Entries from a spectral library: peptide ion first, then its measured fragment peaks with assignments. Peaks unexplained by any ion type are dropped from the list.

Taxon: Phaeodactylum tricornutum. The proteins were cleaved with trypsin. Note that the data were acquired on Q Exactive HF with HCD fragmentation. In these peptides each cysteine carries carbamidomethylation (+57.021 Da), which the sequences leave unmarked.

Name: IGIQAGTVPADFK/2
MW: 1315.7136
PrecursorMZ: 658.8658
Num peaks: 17
101.071 219 imm(Q)
120.081 228 imm(F)
129.102 213 y1-H2O
143.118 253 a2
147.113 217 y1
171.114 208 b2
242.150 90 internal IQ
284.123 320 internal PAD
284.197 151 b3
294.179 313 y2
299.172 189 internal GIQ
409.209 89 y3
577.298 999 y5
676.362 65 y6
834.436 101 y8
905.473 153 y9
1016.514 78 y10-NH3
ID confidence: 99%

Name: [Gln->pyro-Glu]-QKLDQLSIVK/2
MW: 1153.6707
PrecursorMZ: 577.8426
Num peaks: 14
129.102 999 y1-H2O
130.086 366 y1-NH3
147.113 576 y1
222.123 132 b2-H2O
240.134 354 b2
246.182 224 y2
335.207 209 b3-H2O
353.218 144 b3
357.177 53 internal LDQ
446.296 117 y4
468.243 58 b4
559.380 55 y5
687.438 62 y6
802.466 177 y7
ID confidence: 99%

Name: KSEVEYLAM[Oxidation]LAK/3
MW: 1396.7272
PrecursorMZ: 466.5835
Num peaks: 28
102.055 165 imm(E)
129.103 193 y1-H2O
130.086 76 y1-NH3
136.076 999 imm(Y)
147.113 144 y1
185.129 56 internal LA
216.134 49 b2
217.081 59 internal SE
218.150 182 y2
219.080 161 internal AM[Oxidation]
316.150 55 internal SEV
327.165 71 b3-H2O
331.234 147 y3
332.164 201 internal LAM[Oxidation]
345.175 77 b3
416.249 54 a4
444.245 142 b4
478.272 92 y4
485.308 310 y5-CH4SO
549.307 358 y5
555.276 68 b5-H2O
573.288 209 b5
598.392 141 y6-CH4SO
662.389 117 y6
708.353 55 a6
718.344 49 b6-H2O
736.348 160 b6
761.451 52 y7-CH4SO
ID confidence: 99%